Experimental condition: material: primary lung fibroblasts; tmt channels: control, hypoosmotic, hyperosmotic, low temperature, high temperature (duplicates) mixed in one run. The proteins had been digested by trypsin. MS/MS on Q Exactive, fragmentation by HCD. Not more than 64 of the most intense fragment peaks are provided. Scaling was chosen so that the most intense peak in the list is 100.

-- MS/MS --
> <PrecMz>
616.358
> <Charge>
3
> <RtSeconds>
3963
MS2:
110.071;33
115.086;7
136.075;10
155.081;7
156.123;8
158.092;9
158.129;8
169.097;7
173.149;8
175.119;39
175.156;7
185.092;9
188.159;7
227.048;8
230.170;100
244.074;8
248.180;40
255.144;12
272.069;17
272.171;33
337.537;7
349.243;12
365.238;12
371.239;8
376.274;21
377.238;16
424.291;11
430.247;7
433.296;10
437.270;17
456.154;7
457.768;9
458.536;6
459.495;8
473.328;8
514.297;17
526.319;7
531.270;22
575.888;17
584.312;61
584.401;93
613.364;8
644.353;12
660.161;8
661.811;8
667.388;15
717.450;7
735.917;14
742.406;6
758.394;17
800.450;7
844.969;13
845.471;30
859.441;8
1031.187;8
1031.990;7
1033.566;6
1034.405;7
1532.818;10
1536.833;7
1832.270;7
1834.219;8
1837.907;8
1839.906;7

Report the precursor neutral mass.
Multiplying (m/z − 1.00728) by 3 gives a neutral mass of 1846.052 Da.

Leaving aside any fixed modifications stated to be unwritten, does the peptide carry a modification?
Yes, this peptide carries a TMT 6/10/11-plex tag on the N-terminus, a TMT 6/10/11-plex tag on K8 and a TMT 6/10/11-plex tag on K10.

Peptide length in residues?
Residues: 10.

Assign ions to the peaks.
230.170 tag ion
110.071 imm H
376.274 y1
514.297 b2
377.238 b1
667.388 y8^2+
735.917 y9^2+
349.243 a1
424.291 y4^2+
433.296 y2
613.364 b3
742.406 b4

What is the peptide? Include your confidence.
[TMT6plex]-FHVEEEGK[TMT6plex]GK[TMT6plex]
P(correct): 0.99
Alternatives: n/a

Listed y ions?
y1, y2, y4, y8 and y9.

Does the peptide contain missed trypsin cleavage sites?
Yes; the enzyme missed 1, after K8.

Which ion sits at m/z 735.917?
The peak at m/z 735.917 is the ion y9^2+, which here means the last 9 residues (HVEEEGKGK), charge 2+.

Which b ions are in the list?
b1, b2, b3 and b4.